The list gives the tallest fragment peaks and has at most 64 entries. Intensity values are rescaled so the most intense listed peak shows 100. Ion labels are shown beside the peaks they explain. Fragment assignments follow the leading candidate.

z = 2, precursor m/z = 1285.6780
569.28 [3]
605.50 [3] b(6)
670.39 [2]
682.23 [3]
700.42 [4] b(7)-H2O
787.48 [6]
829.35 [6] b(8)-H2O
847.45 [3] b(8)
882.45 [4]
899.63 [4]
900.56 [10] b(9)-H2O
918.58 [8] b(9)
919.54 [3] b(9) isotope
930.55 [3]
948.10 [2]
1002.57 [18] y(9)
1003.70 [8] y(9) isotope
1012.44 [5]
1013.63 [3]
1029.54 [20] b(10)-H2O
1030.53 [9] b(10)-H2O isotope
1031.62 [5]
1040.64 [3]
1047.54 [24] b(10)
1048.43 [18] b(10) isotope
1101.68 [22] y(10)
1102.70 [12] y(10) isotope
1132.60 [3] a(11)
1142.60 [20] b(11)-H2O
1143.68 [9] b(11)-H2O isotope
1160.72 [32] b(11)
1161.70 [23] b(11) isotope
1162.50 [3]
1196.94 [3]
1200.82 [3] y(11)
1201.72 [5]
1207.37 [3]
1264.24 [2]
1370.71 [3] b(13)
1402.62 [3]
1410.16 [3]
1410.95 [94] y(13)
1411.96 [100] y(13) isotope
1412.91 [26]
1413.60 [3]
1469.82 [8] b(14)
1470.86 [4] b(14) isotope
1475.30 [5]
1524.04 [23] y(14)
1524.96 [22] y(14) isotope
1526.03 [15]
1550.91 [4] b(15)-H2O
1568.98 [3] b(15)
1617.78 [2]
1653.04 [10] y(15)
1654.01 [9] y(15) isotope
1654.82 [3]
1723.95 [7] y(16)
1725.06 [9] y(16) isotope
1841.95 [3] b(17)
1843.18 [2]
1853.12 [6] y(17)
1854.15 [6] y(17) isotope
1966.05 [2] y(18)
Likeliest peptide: SAVMESIEAEIPLVVC[Carbamidomethyl]ITEGVPVK
Certainty: 90%
Modified residues: carbamidomethylation on C16
Chemical formula: C113H192N26O37S2
Calculated mass: 2569.3383 Da
Precursor mass error: +1.2 ppm
Intensity explained: 83%
Source protein: Succinate--CoA ligase [ADP-forming] subunit alpha (sucD, U1EX27)
Protein positions: 85-108
Species: Cutibacterium granulosum
Precursor neutral mass: 2569.341 Da
Residues whose order the peaks leave open: S1-S6, P12-L13, C16-I17, T18-K24

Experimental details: organism=Cutibacterium granulosum DSM 20700. Digestion protease: trypsin. Fragmentation was carried out by CID, with Orbitrap Fusion Lumos as the instrument. Fragment masses are of low resolution, good to about 0.5 m/z.